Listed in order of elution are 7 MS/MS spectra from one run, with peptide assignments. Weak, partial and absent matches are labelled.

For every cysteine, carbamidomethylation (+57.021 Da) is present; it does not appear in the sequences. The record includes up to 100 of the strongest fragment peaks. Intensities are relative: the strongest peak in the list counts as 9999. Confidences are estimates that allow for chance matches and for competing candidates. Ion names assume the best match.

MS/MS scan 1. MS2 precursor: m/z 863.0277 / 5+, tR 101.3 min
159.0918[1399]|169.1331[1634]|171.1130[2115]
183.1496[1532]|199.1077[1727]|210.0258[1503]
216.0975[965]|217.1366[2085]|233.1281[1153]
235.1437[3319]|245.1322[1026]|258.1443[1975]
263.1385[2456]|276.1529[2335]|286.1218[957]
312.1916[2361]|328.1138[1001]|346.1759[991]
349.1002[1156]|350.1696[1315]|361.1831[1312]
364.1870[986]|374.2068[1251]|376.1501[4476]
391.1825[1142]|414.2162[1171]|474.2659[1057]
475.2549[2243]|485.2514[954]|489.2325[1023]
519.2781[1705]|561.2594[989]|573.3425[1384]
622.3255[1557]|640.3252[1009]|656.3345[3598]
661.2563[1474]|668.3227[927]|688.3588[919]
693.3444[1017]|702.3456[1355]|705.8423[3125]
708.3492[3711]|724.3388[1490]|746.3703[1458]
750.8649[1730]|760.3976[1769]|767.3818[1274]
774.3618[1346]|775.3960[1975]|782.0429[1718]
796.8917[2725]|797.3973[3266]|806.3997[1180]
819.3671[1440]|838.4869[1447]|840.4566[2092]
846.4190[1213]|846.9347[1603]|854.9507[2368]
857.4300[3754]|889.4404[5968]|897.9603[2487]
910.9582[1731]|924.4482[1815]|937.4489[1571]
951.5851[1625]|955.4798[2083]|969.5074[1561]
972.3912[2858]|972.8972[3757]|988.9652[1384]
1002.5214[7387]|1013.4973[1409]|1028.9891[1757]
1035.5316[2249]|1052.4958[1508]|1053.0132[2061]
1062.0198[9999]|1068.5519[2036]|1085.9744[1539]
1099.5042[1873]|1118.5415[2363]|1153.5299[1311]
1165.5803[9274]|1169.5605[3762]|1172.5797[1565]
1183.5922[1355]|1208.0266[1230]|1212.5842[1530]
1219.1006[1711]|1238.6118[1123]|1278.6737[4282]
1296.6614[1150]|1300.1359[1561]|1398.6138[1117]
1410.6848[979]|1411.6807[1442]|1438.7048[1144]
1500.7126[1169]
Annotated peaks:
mz,ion
1165.5803,y(10)-H2O
889.4404,y(16)-NH3²⁺
376.1501,int(PYD)
1278.6737,y(11)-H2O
656.3345,y(5)
797.3973,b(14)-NH3²⁺
705.8423,b(12)²⁺
796.8917,b(14)-H2O²⁺
897.9603,y(16)²⁺
1118.5415,y(20)²⁺
312.1916,b(3)
276.1529,y(2)
1035.5316,b(9)
475.2549,b(4)
171.1130,a(2)
840.4566,y(7)
955.4798,y(17)²⁺
1053.0132,y(19)-NH3²⁺
258.1443,y(2)-H2O
199.1077,b(2)
519.2781,y(4)
969.5074,y(8)
1300.1359,y(23)²⁺
622.3255,b(5)
1411.6807,b(12) M+1
1183.5922,y(10)
350.1696,int(SVY)
374.2068,int(PLY)
846.4190,b(15)-H2O²⁺
414.2162,int(KPGM)
1296.6614,y(11)
391.1825,y(3)
489.2325,int(PYDI)
640.3252,y(11)-NH3²⁺
328.1138,int(PDD)
346.1759,int(YVT-H2O)
364.1870,int(YVT)
1410.6848,b(12)
286.1218,int(PGM)
485.2514,y(8)²⁺
ID: TPLYFKPGMPYDISVYVTNPDDSPAKDIDVEALHKDEK as its M+3 isotope (0.85); alternatively TPLYFKPGMPYDISVYVTN[+0.9840]PDDSPAKDIDVEALHKDEK as its M+2 isotope (0.15)
The extra dalton could be deamidation or an isotope peak.
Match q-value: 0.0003 | Observed mass: 4310.102 Da (M+3 peak)

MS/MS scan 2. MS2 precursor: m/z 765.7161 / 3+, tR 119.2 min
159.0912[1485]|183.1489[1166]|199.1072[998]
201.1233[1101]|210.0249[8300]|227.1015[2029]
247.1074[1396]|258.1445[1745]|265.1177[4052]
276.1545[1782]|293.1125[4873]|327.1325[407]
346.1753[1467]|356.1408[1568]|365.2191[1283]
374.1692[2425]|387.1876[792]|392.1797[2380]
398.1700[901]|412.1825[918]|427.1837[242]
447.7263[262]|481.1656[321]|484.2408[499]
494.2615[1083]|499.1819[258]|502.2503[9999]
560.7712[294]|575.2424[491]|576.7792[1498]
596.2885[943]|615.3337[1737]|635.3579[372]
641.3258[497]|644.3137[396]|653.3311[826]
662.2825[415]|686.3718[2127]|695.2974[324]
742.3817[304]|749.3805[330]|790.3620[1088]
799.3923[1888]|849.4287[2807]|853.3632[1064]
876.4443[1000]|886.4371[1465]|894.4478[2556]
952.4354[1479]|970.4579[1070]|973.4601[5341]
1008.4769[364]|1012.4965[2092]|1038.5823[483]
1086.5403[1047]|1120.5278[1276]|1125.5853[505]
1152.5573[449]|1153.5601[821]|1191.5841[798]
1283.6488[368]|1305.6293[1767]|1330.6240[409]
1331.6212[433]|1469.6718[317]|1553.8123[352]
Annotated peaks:
mz,ion
502.2503,y(4)
849.4287,y(7)
686.3718,y(6)
1012.4965,y(8)
276.1545,y(2)
258.1445,y(2)-H2O
615.3337,y(5)
952.4354,b(11)-H2O
970.4579,b(11)
853.3632,b(10)-H2O
398.1700,int(YYA)
387.1876,y(3)-H2O
1125.5853,y(9)
484.2408,y(4)-H2O
1152.5573,b(13)-H2O
1283.6488,b(14)
481.1656,b(6)-H2O
499.1819,b(6)
ID: ASGN[-17.0265]GEATLSVVTLYYALPEEK (0.35)
Observed mass: 2294.126 Da

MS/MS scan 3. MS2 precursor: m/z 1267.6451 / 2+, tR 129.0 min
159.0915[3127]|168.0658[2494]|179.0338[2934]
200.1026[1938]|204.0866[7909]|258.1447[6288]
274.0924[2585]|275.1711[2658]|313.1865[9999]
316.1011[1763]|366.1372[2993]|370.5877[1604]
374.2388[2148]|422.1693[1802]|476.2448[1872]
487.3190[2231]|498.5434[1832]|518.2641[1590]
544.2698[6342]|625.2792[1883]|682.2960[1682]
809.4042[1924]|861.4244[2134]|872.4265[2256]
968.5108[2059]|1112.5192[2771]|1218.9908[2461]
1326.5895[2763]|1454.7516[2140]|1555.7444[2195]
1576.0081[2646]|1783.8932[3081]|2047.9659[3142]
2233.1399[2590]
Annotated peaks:
mz,ion
313.1865,b(3)
258.1447,y(2)-NH3
2047.9659,b(18)
1783.8932,y(16)
275.1711,y(2)
487.3190,y(4)
374.2388,y(3)
968.5108,y(8)
476.2448,b(4)
ID: LAQYFQDLSAQLTSTTQELVQK, carrying a sodium ion in place of a proton (+21.982 Da) at an undetermined site (0.40)
Observed mass: 2533.276 Da

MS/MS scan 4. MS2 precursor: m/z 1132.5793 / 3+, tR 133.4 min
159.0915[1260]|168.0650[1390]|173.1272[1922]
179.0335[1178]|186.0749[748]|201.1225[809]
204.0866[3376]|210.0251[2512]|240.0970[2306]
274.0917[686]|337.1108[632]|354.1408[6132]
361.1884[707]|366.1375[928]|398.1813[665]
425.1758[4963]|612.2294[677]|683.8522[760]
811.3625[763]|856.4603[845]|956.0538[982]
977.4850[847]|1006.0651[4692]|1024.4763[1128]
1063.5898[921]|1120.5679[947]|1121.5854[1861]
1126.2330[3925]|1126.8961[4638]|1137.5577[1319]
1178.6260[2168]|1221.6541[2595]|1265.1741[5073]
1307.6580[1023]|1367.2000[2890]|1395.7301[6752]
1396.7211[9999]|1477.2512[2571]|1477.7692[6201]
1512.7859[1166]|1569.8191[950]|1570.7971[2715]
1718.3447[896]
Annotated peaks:
mz,ion
1395.7301,y(26)²⁺
354.1408,b(3)-NH3
1265.1741,y(23)²⁺
425.1758,b(4)-NH3
1006.0651,y(18)²⁺
1126.2330,precursor-H2O³⁺
1367.2000,y(25)²⁺
1221.6541,y(22)²⁺
1477.2512,y(27)²⁺
240.0970,b(2)-NH3
173.1272,int(TV-CO)
1512.7859,y(28)²⁺
1569.8191,y(29)²⁺
1063.5898,y(19)²⁺
201.1225,int(TV)
ID: QQNAYGGFSSTQDTVVALQALALYSTRVYSR as its M+1 isotope (0.70); alternatively Q[+0.9840]QNAYGGFSSTQDTVVALQALALYSTRVYSR (0.15)
The extra dalton could be deamidation or an isotope peak.
Observed mass: 3394.716 Da (M+1 peak)

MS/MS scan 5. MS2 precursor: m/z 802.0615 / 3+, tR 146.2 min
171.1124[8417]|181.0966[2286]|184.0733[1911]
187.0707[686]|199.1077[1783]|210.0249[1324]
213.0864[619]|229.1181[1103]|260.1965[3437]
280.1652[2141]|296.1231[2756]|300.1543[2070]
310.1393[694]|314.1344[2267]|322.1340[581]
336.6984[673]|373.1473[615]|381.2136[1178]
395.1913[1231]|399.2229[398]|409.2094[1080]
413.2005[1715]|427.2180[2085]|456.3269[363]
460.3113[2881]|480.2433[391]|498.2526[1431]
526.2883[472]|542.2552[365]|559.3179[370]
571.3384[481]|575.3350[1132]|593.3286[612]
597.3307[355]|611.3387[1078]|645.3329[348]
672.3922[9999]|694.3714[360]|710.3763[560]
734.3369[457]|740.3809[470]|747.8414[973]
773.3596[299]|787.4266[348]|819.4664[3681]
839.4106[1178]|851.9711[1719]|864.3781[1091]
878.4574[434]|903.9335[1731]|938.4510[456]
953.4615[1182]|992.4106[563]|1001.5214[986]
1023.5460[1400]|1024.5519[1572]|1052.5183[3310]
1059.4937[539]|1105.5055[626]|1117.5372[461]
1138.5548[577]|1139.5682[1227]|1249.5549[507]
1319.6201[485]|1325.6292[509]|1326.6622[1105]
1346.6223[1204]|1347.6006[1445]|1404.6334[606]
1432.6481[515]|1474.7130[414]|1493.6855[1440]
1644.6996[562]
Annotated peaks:
mz,ion
672.3922,y(6)
171.1124,b(2)
819.4664,y(7)
260.1965,y(2)
460.3113,y(4)
296.1231,int(PDT-H2O)
181.0966,int(PT-H2O)
314.1344,int(PDT)
427.2180,int(EPTV)
300.1543,b(3)
199.1077,int(PT)
413.2005,int(PDTV)
1024.5519,y(9) M+1
1347.6006,y(12)
498.2526,b(5)
1023.5460,y(9)
575.3350,y(5)
229.1181,int(VE)
611.3387,int(PTVEAL)
747.8414,y(13)²⁺
336.6984,y(6)²⁺
213.0864,int(PD)
1249.5549,b(12)-H2O
526.2883,int(PDTVL)
1117.5372,y(20)²⁺
480.2433,b(5)-H2O
597.3307,b(6)
ID: GLEPTVEALFGENGFFPDTVLK with an aluminium ion in place of three protons (+23.958 Da); the site is not settled (0.90)
Observed mass: 2403.163 Da

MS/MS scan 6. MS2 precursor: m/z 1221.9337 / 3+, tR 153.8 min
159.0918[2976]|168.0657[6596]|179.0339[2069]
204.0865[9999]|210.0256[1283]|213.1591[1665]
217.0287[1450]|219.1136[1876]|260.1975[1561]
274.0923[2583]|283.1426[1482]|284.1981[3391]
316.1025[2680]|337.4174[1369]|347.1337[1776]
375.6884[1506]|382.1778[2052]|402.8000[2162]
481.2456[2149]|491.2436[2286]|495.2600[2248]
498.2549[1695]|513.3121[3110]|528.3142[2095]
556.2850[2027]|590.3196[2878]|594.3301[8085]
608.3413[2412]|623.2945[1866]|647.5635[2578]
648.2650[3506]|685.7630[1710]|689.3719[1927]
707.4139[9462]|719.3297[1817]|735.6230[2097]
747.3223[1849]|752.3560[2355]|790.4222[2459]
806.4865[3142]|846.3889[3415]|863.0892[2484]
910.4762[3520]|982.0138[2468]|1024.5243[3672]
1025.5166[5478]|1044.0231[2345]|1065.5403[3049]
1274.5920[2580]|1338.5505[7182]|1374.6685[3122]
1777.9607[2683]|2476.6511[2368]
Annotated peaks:
mz,ion
707.4139,b(6)
594.3301,b(5)
1338.5505,y(11)
648.2650,int(PSQGYD)
284.1981,b(3)
806.4865,b(7)
159.0918,immonium W
752.3560,y(6)
495.2600,int(AFYI)
481.2456,int(VAFY)
528.3142,y(5)-CH4SO
382.1778,int(AFY)
719.3297,y(12)²⁺
213.1591,b(2)
260.1975,y(2)
ID: LVAFYIVPSQGYDVVADSLWVDVEDQCM[+15.9949]GQLK as its M+3 isotope (0.90)
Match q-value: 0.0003 | Observed mass: 3662.779 Da (M+3 peak)

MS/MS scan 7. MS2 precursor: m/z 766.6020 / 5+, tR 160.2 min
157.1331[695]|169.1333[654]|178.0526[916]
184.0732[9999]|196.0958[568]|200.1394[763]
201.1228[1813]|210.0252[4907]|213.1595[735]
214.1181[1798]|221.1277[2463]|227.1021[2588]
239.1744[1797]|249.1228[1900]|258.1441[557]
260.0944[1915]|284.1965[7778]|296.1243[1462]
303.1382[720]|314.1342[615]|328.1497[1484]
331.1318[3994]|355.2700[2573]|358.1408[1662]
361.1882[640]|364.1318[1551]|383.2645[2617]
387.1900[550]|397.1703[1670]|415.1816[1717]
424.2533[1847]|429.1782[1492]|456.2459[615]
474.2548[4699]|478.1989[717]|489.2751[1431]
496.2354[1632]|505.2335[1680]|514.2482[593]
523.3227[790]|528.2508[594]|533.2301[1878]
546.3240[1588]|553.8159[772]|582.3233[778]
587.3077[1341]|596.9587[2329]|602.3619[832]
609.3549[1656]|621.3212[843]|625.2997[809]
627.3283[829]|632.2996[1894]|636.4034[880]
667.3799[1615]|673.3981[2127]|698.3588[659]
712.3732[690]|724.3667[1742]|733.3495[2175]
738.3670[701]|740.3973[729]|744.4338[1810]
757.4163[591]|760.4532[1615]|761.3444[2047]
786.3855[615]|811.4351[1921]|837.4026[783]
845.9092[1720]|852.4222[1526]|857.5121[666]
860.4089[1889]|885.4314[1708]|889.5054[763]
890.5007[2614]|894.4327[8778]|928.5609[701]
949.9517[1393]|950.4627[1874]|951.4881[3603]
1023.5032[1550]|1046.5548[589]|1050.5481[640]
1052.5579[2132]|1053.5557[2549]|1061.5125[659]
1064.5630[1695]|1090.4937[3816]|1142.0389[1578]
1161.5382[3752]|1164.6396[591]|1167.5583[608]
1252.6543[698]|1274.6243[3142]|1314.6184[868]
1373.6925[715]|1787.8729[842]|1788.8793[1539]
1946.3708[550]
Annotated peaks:
mz,ion
894.4327,y(16)²⁺
284.1965,b(3)
474.2548,y(4)
1090.4937,y(9)
1161.5382,y(10)
1274.6243,y(11)
383.2645,b(4)
355.2700,a(4)
811.4351,b(8)
424.2533,int(PVVQ)
845.9092,y(15)²⁺
415.1816,int(PSET)
885.4314,y(16)-H2O²⁺
358.1408,int(PEM)
609.3549,b(6)
1788.8793,y(16) M+1
429.1782,int(PEMA)
328.1497,int(PTE)
296.1243,int(PSE-H2O)
636.4034,int(PVVQVL)
621.3212,y(5)
1787.8729,y(16)
625.2997,int(PEMAPV)
523.3227,int(PVVQV)
837.4026,y(15)-NH3²⁺
740.3973,b(7)
1373.6925,y(12)
157.1331,a(2)
314.1342,int(PSE)
456.2459,y(4)-H2O
514.2482,int(PSETV)
258.1441,y(2)-H2O
ID: LAVVPEMAPVVQVLVYSMLPSETVIAHSMNFPTEK as its M+2 isotope (0.90)
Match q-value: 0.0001 | Observed mass: 3827.974 Da (M+2 peak)

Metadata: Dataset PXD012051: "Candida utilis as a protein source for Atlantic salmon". Taxonomy: Salmo salar. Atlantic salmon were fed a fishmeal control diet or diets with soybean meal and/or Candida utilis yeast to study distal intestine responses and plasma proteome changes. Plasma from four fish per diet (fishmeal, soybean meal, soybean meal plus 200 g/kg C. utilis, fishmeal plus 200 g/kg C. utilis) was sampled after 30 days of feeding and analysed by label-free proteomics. Conditions of this sample: material: blood plasma. The enzyme used for digestion was trypsin. Instrument: Q Exactive.